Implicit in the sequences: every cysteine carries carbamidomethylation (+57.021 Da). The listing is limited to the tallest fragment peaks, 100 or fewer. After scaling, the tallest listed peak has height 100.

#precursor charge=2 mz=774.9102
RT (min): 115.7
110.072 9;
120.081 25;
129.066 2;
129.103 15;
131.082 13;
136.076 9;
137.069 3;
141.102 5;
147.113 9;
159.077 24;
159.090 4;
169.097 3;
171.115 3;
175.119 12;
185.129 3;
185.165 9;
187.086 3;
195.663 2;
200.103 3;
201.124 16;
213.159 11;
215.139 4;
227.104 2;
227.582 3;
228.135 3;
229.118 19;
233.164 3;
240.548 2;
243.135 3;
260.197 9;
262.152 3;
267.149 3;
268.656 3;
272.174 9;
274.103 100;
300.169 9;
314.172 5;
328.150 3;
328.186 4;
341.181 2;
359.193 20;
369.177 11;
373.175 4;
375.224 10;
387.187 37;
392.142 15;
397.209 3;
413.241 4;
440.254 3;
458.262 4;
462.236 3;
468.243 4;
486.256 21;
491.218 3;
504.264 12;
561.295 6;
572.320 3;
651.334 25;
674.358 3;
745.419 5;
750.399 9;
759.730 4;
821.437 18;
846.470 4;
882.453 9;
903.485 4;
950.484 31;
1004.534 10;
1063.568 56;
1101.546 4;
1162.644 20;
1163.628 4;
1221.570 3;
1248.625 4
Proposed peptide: SADLVIEAVFEDLK 0.99
Share of listed intensity explained: 76%
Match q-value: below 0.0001
Protein match: enoyl-CoA hydratase (fadJ, Q1D1F2)
Residues: 429-442
Observed mass: 1547.806 Da
What each peak is:
- imm. F, 120.081
- y(1)-H2O, 129.103
- a(2), 131.082
- y(1), 147.113
- b(2), 159.077
- internal-AV, 171.115
- internal-LV-CO, 185.165
- internal-DL-CO, 201.124
- internal-LV, 213.159
- internal-IE-CO, 215.139
- internal-DL, 229.118
- internal-IE, 243.135
- y(2), 260.197
- b(3), 274.103
- internal-IEA, 314.172
- internal-DLV, 328.186
- a(4), 359.193
- b(4)-H2O, 369.177
- y(3), 375.224
- b(4), 387.187
- internal-FED, 392.142
- internal-VIEA, 413.241
- a(5), 458.262
- b(5)-H2O, 468.243
- b(5), 486.256
- y(4), 504.264
- y(5), 651.334
- y(6), 750.399
- y(7), 821.437
- y(8), 950.484
- y(9), 1063.568
- y(10), 1162.644

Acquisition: Sample from Myxococcus xanthus DK 1622. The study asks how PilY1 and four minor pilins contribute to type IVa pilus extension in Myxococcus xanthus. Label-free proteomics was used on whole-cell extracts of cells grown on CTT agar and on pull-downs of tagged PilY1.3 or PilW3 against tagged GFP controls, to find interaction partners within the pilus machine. Sample details: strain: DK1622 derivative. Cleaved with trypsin. Acquisition was done on Q Exactive.